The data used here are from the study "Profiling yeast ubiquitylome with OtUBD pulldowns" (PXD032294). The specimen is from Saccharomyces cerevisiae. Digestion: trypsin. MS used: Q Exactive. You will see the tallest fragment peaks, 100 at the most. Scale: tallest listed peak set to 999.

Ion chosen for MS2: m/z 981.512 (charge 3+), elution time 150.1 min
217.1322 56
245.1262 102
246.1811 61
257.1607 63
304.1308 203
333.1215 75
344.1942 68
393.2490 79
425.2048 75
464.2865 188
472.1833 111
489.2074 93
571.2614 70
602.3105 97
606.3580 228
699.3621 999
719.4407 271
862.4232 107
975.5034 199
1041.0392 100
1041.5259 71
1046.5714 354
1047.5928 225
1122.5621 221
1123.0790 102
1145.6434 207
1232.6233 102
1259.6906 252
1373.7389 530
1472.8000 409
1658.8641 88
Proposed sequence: RQEFVEIKDIVDHTWALYPPTEQK - strong, 90%
Modified residues: none
Share of listed intensity explained: 33%
Bond coverage: 5 of 23
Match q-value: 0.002
Protein: Arrestin-related trafficking adapter 3 (ALY2, P47029)
Protein's organism: Saccharomyces cerevisiae
Fragment matches:
257.1607 → y(2)-H2O
602.3105 → y(5)
699.3621 → y(6)
862.4232 → y(7)
975.5034 → y(8)
1041.0392 → b(17) 2+
1122.5621 → b(18) 2+
1232.6233 → y(10)